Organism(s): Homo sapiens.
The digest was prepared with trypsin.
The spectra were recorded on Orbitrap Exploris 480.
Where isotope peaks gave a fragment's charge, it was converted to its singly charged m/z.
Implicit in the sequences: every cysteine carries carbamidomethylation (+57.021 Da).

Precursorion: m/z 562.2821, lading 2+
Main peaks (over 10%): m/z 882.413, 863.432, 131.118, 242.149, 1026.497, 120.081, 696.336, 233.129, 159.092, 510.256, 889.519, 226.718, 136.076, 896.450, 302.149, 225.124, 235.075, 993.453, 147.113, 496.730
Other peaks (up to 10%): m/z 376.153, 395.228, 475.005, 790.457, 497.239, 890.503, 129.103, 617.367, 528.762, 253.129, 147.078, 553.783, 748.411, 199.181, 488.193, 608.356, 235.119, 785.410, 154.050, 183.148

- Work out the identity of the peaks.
  y1 (147.113); y3 (395.228); y4 (510.256); y5 (696.336); y6 (882.413); b2 (242.149); y1-18 (129.103); y7-17 (993.453); y7-18(2+) (496.730); b2-17 (225.124); int WWD (488.193); immonium F (120.081); immonium W (159.092)

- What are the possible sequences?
  1. LQWWDFTK (high)